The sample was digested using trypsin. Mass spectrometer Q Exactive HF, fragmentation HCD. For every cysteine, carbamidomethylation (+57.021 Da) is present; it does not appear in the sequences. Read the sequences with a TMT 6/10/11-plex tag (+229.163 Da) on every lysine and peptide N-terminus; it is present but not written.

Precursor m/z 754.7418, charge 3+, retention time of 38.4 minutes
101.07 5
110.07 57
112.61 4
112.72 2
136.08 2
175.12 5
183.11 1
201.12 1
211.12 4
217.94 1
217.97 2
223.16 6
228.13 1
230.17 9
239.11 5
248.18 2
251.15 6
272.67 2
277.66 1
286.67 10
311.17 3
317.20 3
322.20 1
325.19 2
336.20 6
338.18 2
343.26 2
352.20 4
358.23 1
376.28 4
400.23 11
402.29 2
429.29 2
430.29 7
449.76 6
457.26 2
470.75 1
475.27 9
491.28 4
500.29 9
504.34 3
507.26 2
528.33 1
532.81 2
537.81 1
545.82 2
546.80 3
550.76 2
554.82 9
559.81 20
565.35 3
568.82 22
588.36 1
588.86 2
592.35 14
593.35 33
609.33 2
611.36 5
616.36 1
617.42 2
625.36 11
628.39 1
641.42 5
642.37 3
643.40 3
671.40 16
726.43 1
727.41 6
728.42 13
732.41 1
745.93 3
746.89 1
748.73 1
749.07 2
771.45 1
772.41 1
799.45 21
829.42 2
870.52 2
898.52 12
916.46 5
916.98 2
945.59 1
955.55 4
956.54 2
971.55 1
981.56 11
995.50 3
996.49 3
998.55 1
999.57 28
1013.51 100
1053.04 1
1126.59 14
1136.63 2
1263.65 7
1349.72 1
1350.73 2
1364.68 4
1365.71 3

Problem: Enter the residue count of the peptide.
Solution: It has 19 residues.

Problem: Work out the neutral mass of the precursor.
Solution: 2261.204 Da, found by subtracting 1.00728 from the m/z and multiplying the difference by 3.

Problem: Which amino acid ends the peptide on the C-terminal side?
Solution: Arginine [R].

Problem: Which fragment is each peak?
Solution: y9 1013.51; imm. H 110.07; b8 999.57; b9++ 568.82; b6 799.45; b9-H2O++ 559.81; b5 671.40; y10 1126.59; b7 898.52; b10++ 625.36; b8-H2O 981.56; intact tag 230.17; b3 475.27; y11 1263.65; int. HL-CO 223.16; int. HL 251.15; imm. Q 101.07; y1 175.12; y8 916.46; int. TH 239.11; int. TH-CO 211.12; int. THL 352.20; y9-NH3 996.49; a5 643.40; y9-H2O 995.50; y7 829.42; y2 338.18; b3-H2O 457.26; y5 609.33; prec-NH3+++ 749.07; int. PVQ 325.19; b9 1136.63; y9++ 507.26; imm. Y 136.08; int. VQ 228.13; int. VT 201.12; y6 772.41; int. VT-H2O 183.11; b10-H2O++ 616.36

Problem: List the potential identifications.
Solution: {"GTSPVQVTHLPSGYGLTYR": 0.99}